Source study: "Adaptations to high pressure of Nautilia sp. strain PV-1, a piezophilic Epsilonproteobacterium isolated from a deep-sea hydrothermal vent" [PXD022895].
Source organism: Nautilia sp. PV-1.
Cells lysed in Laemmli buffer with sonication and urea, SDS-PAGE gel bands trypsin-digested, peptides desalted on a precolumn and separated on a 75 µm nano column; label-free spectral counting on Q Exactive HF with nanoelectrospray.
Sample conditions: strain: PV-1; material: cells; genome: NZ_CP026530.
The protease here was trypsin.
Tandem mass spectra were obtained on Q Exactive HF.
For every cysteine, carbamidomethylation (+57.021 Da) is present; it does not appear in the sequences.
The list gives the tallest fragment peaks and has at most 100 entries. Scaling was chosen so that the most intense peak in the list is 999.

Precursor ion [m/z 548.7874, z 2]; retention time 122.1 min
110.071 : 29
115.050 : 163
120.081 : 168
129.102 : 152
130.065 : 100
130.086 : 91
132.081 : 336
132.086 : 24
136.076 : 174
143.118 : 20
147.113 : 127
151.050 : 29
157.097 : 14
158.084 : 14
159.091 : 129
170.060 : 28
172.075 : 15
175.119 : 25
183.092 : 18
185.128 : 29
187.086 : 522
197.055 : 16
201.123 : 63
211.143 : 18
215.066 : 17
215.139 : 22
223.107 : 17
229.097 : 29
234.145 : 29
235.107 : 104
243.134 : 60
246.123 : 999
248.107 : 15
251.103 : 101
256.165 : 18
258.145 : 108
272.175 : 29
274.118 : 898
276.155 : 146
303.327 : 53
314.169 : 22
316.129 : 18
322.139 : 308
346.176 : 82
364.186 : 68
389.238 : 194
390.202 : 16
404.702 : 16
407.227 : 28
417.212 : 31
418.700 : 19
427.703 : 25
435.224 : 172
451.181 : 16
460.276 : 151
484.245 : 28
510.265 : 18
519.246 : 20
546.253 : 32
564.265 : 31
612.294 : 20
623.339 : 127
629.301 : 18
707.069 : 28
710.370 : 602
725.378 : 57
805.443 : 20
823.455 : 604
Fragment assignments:
246.123	a2
274.118	b2
823.455	y7
710.370	y6
322.139	int. SYA
389.238	y3
136.076	imm Y
435.224	int. ISYA
129.102	y1-H2O
460.276	y4
276.155	y2
159.091	imm W
147.113	y1
623.339	y5
258.145	y2-H2O
235.107	int. YA
251.103	int. SY
130.086	y1-NH3
346.176	int. ISY-H2O
364.186	int. ISY
201.123	int. IS
243.134	int. LE
185.128	int. AL
215.139	int. LE-CO
314.169	int. ALE
805.443	y7-H2O
223.107	int. SY-CO
Shortlist:
1. SWISYALEK 0.99
PTMs: none | Elemental formula: C52H77N11O15 | Intensity explained: 72% | Bond coverage: 7 of 8 | Precursor neutral mass: 1095.560 Da | Order taken from the database: S1-W2